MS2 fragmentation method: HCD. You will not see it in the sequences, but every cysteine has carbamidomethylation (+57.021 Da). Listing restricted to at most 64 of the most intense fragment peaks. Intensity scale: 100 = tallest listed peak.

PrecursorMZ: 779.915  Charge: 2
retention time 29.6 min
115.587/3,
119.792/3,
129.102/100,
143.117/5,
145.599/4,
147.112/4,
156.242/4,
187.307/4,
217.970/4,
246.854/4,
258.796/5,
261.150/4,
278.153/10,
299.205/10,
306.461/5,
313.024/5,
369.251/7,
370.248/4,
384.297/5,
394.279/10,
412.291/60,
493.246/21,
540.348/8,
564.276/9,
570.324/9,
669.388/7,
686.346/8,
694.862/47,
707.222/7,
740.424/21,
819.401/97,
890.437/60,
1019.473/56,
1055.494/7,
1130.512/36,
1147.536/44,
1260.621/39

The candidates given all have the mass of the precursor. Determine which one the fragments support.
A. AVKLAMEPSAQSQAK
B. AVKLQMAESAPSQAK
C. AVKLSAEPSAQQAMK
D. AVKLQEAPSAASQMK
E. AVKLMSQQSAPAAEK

(D)

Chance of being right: 99%
Peak annotations: 147.112 (y1) | 278.153 (y2) | 493.246 (y4) | 564.276 (y5) | 819.401 (y8) | 890.437 (y9) | 1019.473 (y10) | 1147.536 (y11) | 1260.621 (y12) | 694.862 (y13 2+) | 299.205 (b3) | 412.291 (b4) | 540.348 (b5) | 669.388 (b6) | 740.424 (b7) | 129.102 (y1-H2O) | 1130.512 (y11-NH3) | 686.346 (y13-NH3 2+) | 394.279 (b4-H2O) | 143.117 (a2) | 384.297 (a4)